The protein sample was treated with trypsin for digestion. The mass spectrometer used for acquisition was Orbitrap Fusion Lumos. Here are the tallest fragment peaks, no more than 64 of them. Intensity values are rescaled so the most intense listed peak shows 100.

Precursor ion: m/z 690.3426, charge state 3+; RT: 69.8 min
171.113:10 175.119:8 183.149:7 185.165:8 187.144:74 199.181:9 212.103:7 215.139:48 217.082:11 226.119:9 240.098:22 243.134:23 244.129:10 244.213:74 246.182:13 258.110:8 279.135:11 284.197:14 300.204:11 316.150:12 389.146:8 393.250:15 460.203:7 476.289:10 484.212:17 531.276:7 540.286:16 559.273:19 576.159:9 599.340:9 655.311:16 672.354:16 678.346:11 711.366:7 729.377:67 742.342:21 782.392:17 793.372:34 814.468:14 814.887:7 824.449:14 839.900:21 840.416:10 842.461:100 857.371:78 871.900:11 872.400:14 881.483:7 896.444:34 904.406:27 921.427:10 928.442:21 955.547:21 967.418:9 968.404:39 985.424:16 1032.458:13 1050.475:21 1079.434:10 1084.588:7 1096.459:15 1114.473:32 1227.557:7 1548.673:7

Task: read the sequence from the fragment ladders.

For precursor m/z 690.3426 and charge 3+: neutral mass 2068.006 Da.

Start at 19.018 (water plus a proton) and follow the y series from the C-terminus:
y2 246.182: +227.164 = a gap (could be K + V, in either order)
y3 393.250: +147.068 = F
y4 540.286: +147.036 = M(+15.99)
y5 655.311: +115.025 = D
y6 742.342: +87.031 = S
y7 857.371: +115.029 = possibly D
y8 985.424: +128.053 = Q
y9 1114.473: +129.049 = E
y10 1227.557: +113.084 = L/I
How far from the last y ion to MH+? 841.46 = a stretch of undetermined residues

b series from the N-terminal end, starting value H+ (1.007):
b2 244.129: +243.122 = a gap (could be D + K, or R + S, in either order)
b4 460.203: +216.074 = a gap (could be D + T, or E + S, in either order)
b5 559.273: +99.070 = V
b6 672.354: +113.081 = L/I
b7 729.377: +57.023 = G
b8 842.461: +113.084 = L/I
b9 955.547: +113.086 = L/I
b10 1084.588: +129.041 = E

Combined: [243.122][216.074]VLGLLEQ[115.029]SDM(ox)F[227.164]. These steps give only the mass of each gap. Any L could be I.

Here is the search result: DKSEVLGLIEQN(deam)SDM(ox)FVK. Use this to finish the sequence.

DK accounts for the 243.122 gap (calc. 243.122).
SE accounts for the 216.074 gap (calc. 216.075).
N(deam) accounts for the 115.029 gap (calc. 115.027).
VK accounts for the 227.164 gap (calc. 227.163).
The whole peptide comes to 2068.003 Da, against 2068.006 measured.

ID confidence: 99%
Ions assigned:
| m/z | ion |
|---|---|
| 171.113 | int. LG |
| 215.139 | int. IE-CO |
| 217.082 | int. SE |
| 226.119 | b2-H2O |
| 240.098 | int. EQ-H2O |
| 243.134 | int. IE |
| 244.129 | b2 |
| 246.182 | y2 |
| 258.110 | int. EQ |
| 284.197 | int. LGL |
| 316.150 | int. SEV |
| 393.250 | y3 |
| 460.203 | b4 |
| 476.289 | y4-CH4SO |
| 484.212 | y8-H2O^2 |
| 531.276 | a5 |
| 540.286 | y4 |
| 559.273 | b5 |
| 655.311 | y5 |
| 672.354 | b6 |
| 678.346 | y6-CH4SO |
| 711.366 | b7-H2O |
| 729.377 | b7 |
| 742.342 | y6 |
| 793.372 | y7-CH4SO |
| 814.468 | a8 |
| 824.449 | b8-H2O |
| 842.461 | b8 |
| 857.371 | y7 |
| 921.427 | y8-CH4SO |
| 955.547 | b9 |
| 967.418 | y8-H2O |
| 968.404 | y8-NH3 |
| 985.424 | y8 |
| 1050.475 | y9-CH4SO |
| 1084.588 | b10 |
| 1096.459 | y9-H2O |
| 1114.473 | y9 |
| 1227.557 | y10 |